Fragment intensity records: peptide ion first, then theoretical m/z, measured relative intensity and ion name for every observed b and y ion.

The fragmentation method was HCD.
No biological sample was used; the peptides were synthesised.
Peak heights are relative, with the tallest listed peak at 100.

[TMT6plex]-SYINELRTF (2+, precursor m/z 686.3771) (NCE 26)
166.086;2 "y(1)+"|267.134;8 "y(2)+"|
317.202;10 "b(1)+"|423.235;3 "y(3)+"|
480.266;11 "b(2)+"|536.319;84 "y(4)+"|
553.314;46 "b(7)++"|593.350;12 "b(3)+"|
603.838;33 "b(8)++"|665.362;5 "y(5)+"|
707.393;12 "b(4)+"|779.405;10 "y(6)+"|
836.435;100 "b(5)+"|892.489;9 "y(7)+"|
949.519;12 "b(6)+"|1055.552;11 "y(8)+"

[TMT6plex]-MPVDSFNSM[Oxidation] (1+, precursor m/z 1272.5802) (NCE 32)
166.053;2 "y(1)+"|253.085;3 "y(2)+"|
361.211;75 "b(1)+"|458.263;10 "b(2)+"|
557.332;24 "b(3)+"|672.359;100 "b(4)+"|
759.391;28 "b(5)+"|906.459;24 "b(6)+"|
912.377;7 "y(8)+"|1020.502;26 "b(7)+"|
1107.534;15 "b(8)+"

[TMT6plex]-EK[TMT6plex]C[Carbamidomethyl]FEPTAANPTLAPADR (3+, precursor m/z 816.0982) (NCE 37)
175.119;45 "y(1)+"|181.095;7 "y(3)++"|
229.622;1 "y(4)++"|290.146;2 "y(2)+"|
358.739;5 "b(2)++"|359.213;8 "b(1)+"|
420.732;5 "y(8)++"|438.754;12 "b(3)++"|
458.236;37 "y(4)+"|512.289;24 "b(4)++"|
529.273;23 "y(5)+"|576.810;100 "b(5)++"|
625.336;25 "b(6)++"|642.357;20 "y(6)+"|
647.841;2 "y(13)++"|675.860;49 "b(7)++"|
711.379;52 "b(8)++"|716.471;3 "b(2)+"|
743.405;17 "y(7)+"|746.897;30 "b(9)++"|
803.919;37 "b(10)++"|840.457;68 "y(8)+"|
876.501;2 "b(3)+"|902.969;2 "b(12)++"|
954.500;20 "y(9)+"|1023.570;6 "b(4)+"|
1025.537;15 "y(10)+"|1044.541;2 "y(17)++"|
1096.575;10 "y(11)+"|1136.588;2 "b(17)++"|
1152.612;20 "b(5)+"|1197.622;4 "y(12)+"|
1294.675;18 "y(13)+"|1421.750;2 "b(8)+"|
1423.718;2 "y(14)+"

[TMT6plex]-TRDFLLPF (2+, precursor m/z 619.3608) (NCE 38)
263.139;100 "y(2)+"|331.218;3 "b(1)+"|
375.211;15 "b(4)++"|376.223;4 "y(3)+"|
431.753;34 "b(5)++"|488.295;42 "b(6)++"|
536.821;9 "b(7)++"|602.346;4 "b(3)+"|
749.414;7 "b(4)+"|862.498;24 "b(5)+"|
975.582;30 "b(6)+"

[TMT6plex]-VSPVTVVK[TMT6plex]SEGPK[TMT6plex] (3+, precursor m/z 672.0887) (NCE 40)
329.239;100 "b(1)+"|376.276;25 "y(1)+"|
416.271;84 "b(2)+"|473.328;44 "y(2)+"|
513.323;4 "b(3)+"|530.350;92 "y(3)+"|
552.345;21 "y(6)++"|601.879;22 "y(7)++"|
612.392;27 "b(4)+"|634.921;19 "b(8)++"|
651.413;12 "y(8)++"|659.393;25 "y(4)+"|
678.437;8 "b(9)++"|701.937;26 "y(9)++"|
713.440;42 "b(5)+"|742.958;18 "b(10)++"|
746.425;70 "y(5)+"|751.471;5 "y(10)++"|
771.469;12 "b(11)++"|799.998;47 "y(11)++"|
812.508;31 "b(6)+"|843.514;40 "y(12)++"|
911.576;21 "b(7)+"|1103.682;20 "y(6)+"|
1202.751;16 "y(7)+"|1301.819;7 "y(8)+"|
1402.867;7 "y(9)+"|1484.909;2 "b(10)+"

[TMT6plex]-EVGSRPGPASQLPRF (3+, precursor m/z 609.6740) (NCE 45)
166.086;7 "y(1)+"|322.187;7 "y(2)+"|
359.213;100 "b(1)+"|379.722;26 "b(5)++"|
419.240;44 "y(3)+"|456.759;29 "b(7)++"|
458.281;51 "b(2)+"|515.303;57 "b(3)+"|
532.324;18 "y(4)+"|535.293;6 "y(10)++"|
540.804;21 "b(9)++"|584.320;50 "b(10)++"|
602.335;37 "b(4)+"|648.349;72 "b(11)++"|
656.860;3 "y(12)++"|660.383;12 "y(5)+"|
704.891;12 "b(12)++"|734.905;10 "y(14)++"|
747.415;35 "y(6)+"|753.417;13 "b(13)++"|
818.452;26 "y(7)+"|915.505;24 "y(8)+"|
972.526;30 "y(9)+"|1069.579;57 "y(10)+"|
1225.680;9 "y(11)+"

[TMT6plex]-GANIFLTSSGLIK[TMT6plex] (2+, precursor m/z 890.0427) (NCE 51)
287.192;37 "b(1)+"|358.229;43 "b(2)+"|
376.276;18 "y(1)+"|472.272;100 "b(3)+"|
489.360;5 "y(2)+"|585.356;25 "b(4)+"|
732.424;11 "b(5)+"|845.508;2 "b(6)+"

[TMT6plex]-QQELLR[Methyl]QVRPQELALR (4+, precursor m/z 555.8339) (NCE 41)
175.119;100 "y(1)+"|288.203;9 "y(2)+"|
358.229;29 "b(1)+"|359.240;25 "y(3)+"|
413.743;8 "y(7)++"|465.619;9 "b(9)+++"|
472.324;38 "y(4)+"|486.287;49 "b(2)+"|
491.793;7 "y(8)++"|506.311;10 "b(6)++"|
536.002;15 "y(13)+++"|540.656;6 "b(11)+++"|
541.327;17 "y(9)++"|570.340;14 "b(7)++"|
583.670;27 "b(12)+++"|601.367;21 "y(5)+"|
605.357;40 "y(10)++"|615.330;75 "b(3)+"|
619.875;13 "b(8)++"|621.365;23 "b(13)+++"|
621.702;26 "y(15)+++"|645.044;30 "b(14)+++"|
682.739;23 "b(15)+++"|690.415;18 "y(11)++"|
728.414;25 "b(4)+"|729.425;17 "y(6)+"|
746.451;10 "b(10)++"|826.478;41 "y(7)+"|
841.498;7 "b(5)+"|875.002;8 "b(12)++"|
931.544;6 "b(13)++"|932.050;7 "y(15)++"

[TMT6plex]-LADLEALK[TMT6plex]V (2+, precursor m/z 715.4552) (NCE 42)
343.254;54 "b(1)+"|414.291;24 "b(2)+"|
475.344;36 "y(2)+"|529.318;100 "b(3)+"|
588.428;18 "y(3)+"|642.402;19 "b(4)+"|
656.916;6 "b(8)++"|659.465;21 "y(4)+"|
771.445;43 "b(5)+"|788.508;10 "y(5)+"|
842.482;32 "b(6)+"|901.592;13 "y(6)+"|
955.566;12 "b(7)+"|1016.619;4 "y(7)+"|
1087.656;7 "y(8)+"

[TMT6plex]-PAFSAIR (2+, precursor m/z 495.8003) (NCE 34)
175.119;100 "y(1)+"|288.203;3 "y(2)+"|
359.240;2 "y(3)+"|398.260;14 "b(2)+"|
446.272;7 "y(4)+"|545.328;15 "b(3)+"|
593.341;11 "y(5)+"|632.361;33 "b(4)+"|
664.378;13 "y(6)+"|703.398;98 "b(5)+"|
816.482;36 "b(6)+"

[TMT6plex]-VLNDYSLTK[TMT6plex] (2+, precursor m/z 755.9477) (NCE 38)
329.239;100 "b(1)+"|376.276;51 "y(1)+"|
442.323;42 "b(2)+"|477.323;47 "y(2)+"|
556.366;19 "b(3)+"|590.407;24 "y(3)+"|
671.393;85 "b(4)+"|677.440;35 "y(4)+"|
834.456;18 "b(5)+"|840.503;45 "y(5)+"|
921.488;24 "b(6)+"|955.530;13 "y(6)+"|
1034.572;13 "b(7)+"|1069.573;21 "y(7)+"|
1135.620;7 "b(8)+"|1182.657;30 "y(8)+"

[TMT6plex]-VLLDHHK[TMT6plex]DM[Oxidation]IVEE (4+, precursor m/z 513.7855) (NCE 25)
148.060;28 "y(1)+"|277.103;8 "y(2)+"|
376.171;1 "y(3)+"|434.608;1 "b(7)+++"|
472.779;1 "b(6)++"|472.950;3 "b(8)+++"|
521.962;28 "b(9)+++"|559.657;78 "b(10)+++"|
592.680;100 "b(11)+++"|635.694;90 "b(12)+++"|
670.434;9 "b(4)+"|708.922;1 "b(8)++"|
807.493;2 "b(5)+"

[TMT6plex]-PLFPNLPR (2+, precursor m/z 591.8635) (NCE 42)
175.119;25 "y(1)+"|272.172;41 "y(2)+"|
327.223;4 "b(1)+"|385.256;10 "y(3)+"|
440.307;64 "b(2)+"|499.299;5 "y(4)+"|
587.375;100 "b(3)+"|596.352;40 "y(5)+"|
684.428;2 "b(4)+"|743.420;17 "y(6)+"|
798.471;47 "b(5)+"|856.504;10 "y(7)+"|
911.555;8 "b(6)+"